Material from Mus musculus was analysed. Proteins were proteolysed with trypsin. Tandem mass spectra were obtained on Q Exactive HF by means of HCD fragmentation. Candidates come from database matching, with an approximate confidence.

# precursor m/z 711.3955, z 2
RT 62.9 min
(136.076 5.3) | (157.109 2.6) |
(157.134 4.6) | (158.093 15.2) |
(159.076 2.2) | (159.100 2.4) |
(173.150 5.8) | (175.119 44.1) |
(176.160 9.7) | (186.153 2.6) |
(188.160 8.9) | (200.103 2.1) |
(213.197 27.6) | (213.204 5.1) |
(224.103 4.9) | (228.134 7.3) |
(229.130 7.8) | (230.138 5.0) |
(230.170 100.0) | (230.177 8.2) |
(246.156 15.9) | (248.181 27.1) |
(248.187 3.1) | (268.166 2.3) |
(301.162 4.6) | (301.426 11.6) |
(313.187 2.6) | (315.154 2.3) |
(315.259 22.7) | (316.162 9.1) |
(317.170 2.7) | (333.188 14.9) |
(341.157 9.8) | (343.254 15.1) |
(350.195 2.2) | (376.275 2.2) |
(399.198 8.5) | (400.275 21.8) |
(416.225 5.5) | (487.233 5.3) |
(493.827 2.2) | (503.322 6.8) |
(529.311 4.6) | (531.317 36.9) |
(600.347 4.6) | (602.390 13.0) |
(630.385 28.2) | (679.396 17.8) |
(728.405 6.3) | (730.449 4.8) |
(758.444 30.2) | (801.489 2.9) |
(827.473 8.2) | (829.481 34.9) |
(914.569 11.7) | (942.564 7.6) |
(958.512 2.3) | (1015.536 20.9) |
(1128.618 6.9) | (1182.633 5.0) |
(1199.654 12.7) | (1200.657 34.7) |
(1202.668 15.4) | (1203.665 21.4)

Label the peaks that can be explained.
175.119 is y1, 246.156 is y2, 333.188 is y3, 343.254 is b1, 400.275 is b2, 531.317 is b3, 630.385 is b4, 758.444 is b5, 829.481 is b6, 942.564 is b7, 157.109 is y1-H2O, 158.093 is y1-NH3, 229.130 is y2-NH3, 316.162 is y3-NH3, 416.225 is y4-CH4SO, 529.311 is y5-CH4SO, 600.347 is y6-CH4SO, 728.405 is y7-CH4SO, 827.473 is y8-CH4SO, 958.512 is y9-CH4SO, 1015.536 is y10-CH4SO, 315.259 is a1, 503.322 is a3, 602.390 is a4, 730.449 is a5, 801.489 is a6, 914.569 is a7, 679.396 is parent-CH4SO 2+, 313.187 is internal-QAI, 230.170 is tag ion

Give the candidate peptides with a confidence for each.
  [+229.1629]-LGMVQAIM[+15.9949]SAR (99%)

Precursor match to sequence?
Compared with the calculated m/z (711.3939), the error amounts to +2.2 ppm.